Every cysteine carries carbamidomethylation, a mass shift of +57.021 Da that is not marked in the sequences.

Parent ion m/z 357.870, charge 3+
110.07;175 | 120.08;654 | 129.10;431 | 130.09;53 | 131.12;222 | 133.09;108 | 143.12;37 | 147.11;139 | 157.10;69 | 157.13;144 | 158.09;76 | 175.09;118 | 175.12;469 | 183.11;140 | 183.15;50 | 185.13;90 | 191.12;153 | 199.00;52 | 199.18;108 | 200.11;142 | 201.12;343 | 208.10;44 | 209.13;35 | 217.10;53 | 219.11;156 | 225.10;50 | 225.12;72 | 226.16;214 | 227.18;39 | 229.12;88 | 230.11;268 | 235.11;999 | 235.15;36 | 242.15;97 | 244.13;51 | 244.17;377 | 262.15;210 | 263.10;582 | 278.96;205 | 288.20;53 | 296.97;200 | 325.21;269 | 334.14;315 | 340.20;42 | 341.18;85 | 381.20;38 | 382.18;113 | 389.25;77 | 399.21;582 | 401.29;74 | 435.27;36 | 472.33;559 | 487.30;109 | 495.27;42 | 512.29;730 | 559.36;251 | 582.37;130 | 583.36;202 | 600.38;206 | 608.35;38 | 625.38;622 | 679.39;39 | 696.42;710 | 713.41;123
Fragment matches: y1 +R = 175.12; y2 +S = 262.15; y3 +H = 399.21; y3++ = 200.11; y4 +I = 512.29; y5 +L = 625.38; y6 +A = 696.42; b2 +ID = 229.12; y1-NH3 = 158.09; y3-H2O = 381.20; y3-NH3 = 382.18; y4-NH3 = 495.27; y5-NH3 = 608.35; y6-NH3 = 679.39; y6-NH3++ = 340.20; a2 = 201.12; DFA internal = 334.14; ALIH internal = 435.27; Imm-H = 110.07; Imm-F = 120.08
Matches:
1. IDFALIHSR (toss-up, 50%)
2. IDFALLHSR (toss-up, 50%)
I/L variants: identical fragment masses.

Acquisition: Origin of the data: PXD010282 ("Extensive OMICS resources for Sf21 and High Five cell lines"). The study covers Spodoptera frugiperda and Trichoplusia ni. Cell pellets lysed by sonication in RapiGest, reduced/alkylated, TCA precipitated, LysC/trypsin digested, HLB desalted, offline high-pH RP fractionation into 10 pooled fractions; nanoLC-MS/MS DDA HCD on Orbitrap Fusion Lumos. The sample: strain: Sf21; material: cells; extract: tryptic peptides, high pH reversed-phase prefractionated; method: MaxQuant Andromeda peak list, HCD FTMS. The proteins underwent trypsin digestion. Charge deconvolution was applied to those fragments whose charge was readable.